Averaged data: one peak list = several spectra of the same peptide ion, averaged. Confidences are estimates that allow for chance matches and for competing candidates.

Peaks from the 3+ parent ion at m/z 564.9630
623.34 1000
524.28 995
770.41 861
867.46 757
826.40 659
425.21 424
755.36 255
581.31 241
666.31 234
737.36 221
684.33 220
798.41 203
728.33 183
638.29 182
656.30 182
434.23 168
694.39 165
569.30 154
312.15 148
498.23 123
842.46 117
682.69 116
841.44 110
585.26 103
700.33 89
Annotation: 623.34 y5; 524.28 y4; 770.41 y6; 867.46 y7; 826.40 b8; 425.21 y3; 755.36 b7; 666.31 b6-H2O; 737.36 b7-H2O; 684.33 b6; 798.41 a8; 656.30 internal-PVDWSA; 434.23 y7^2; 312.15 internal-PVD; 498.23 internal-PVDW; 585.26 internal-PVDWS
Potential peptides:
1. VPVDWSAAPFVVSYR | high
Molecular formula: C81H117N19O21
Bonds covered: 7 of 14

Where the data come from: Sample origin: Zea mays. Which fragmentation method? CID.